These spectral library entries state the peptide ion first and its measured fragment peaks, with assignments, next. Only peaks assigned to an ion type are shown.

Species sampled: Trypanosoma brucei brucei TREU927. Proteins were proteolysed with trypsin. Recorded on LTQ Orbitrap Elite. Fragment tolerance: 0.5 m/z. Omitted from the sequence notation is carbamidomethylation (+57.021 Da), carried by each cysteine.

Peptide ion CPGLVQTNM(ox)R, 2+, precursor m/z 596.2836
258.14/4.8(b2) 315.09/21.0(b3) 382.98/15.6(y6^2) 400.19/18.9(a4) 428.16/26.6(b4)
429.22/6.9(b4 iso1) 436.26/8.1(y3) 499.32/5.6(a5) 516.38/17.7(y9^2) 527.29/21.4(b5)
528.25/3.9(b5 iso1) 537.21/24.6(y4) 538.32/7.2(y4 iso1) 587.54/100.0(precursor-18^2) 588.26/9.0(precursor-17^2)
655.29/4.3(b6) 665.38/53.2(y5) 666.36/16.1(y5 iso1) 756.45/6.9(b7) 764.40/56.1(y6)
765.39/10.2(y6 iso1) 877.58/5.9(y7) 934.69/13.9(y8) 935.53/6.6(y8 iso1)
P(correct): 0.99

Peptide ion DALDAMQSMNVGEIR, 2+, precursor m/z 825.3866
474.26/68.2(y4) 573.35/48.0(y5) 617.41/34.2(b6) 687.36/47.1(y6) 732.51/24.6(y13^2)
745.29/50.4(b7) 815.33/64.2(b8-17) 816.07/70.4(precursor-18^2) 818.48/26.5(y7) 905.48/100.0(y8)
1033.72/65.3(y9) 1176.59/55.0(b11) 1233.56/20.8(b12) 1362.69/19.9(b13)
P(correct): 0.99